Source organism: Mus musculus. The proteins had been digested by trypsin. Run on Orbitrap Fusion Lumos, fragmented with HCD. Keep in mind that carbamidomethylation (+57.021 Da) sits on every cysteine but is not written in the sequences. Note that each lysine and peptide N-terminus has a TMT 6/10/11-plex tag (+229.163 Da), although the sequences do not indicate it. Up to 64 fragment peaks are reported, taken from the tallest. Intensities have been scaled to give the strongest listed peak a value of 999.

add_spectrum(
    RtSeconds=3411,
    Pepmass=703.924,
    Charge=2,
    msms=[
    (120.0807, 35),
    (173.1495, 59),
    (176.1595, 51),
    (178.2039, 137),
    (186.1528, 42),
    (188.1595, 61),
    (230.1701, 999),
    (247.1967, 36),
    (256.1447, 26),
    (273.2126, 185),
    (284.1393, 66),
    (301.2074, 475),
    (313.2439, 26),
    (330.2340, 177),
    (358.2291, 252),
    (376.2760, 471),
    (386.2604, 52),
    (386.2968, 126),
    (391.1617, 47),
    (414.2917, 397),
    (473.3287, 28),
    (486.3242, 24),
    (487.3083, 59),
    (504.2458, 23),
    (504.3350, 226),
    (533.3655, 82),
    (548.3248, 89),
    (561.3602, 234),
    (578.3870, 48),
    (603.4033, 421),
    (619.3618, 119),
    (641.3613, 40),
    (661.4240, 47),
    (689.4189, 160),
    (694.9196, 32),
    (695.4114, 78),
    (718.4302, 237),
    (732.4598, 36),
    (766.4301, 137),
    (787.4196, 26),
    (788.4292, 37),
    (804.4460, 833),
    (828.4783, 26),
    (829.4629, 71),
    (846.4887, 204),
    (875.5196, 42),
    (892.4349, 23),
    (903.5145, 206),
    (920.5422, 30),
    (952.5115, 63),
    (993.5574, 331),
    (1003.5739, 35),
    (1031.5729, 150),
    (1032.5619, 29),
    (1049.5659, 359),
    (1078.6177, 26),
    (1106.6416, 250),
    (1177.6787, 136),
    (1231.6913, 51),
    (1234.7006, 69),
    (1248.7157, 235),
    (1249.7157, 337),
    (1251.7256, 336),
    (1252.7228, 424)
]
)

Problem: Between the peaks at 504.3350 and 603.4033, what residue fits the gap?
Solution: Here the gap is 99.0683, a match for valine (V) with its residue mass of 99.0684.

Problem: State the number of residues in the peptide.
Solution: The peptide has 8 residues.

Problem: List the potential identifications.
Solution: ALFQDVQK - very high

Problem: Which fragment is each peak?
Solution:
imm F: 120.08
intact tag: 230.17
a1: 273.21
b1: 301.21
y1: 376.28
a2: 386.30
internal FQD: 391.16
b2: 414.29
y2-H2O: 486.32
y2-NH3: 487.31
internal LFQD: 504.25
y2: 504.34
a3: 533.37
b3: 561.36
y3: 603.40
a4: 661.42
b4: 689.42
prec-H2O++: 694.92
prec-NH3++: 695.41
y4: 718.43
b5-NH3: 787.42
b5: 804.45
y5-H2O: 828.48
y5-NH3: 829.46
y5: 846.49
a6: 875.52
b6: 903.51
y6: 993.56
a7: 1003.57
b7: 1031.57
y7: 1106.64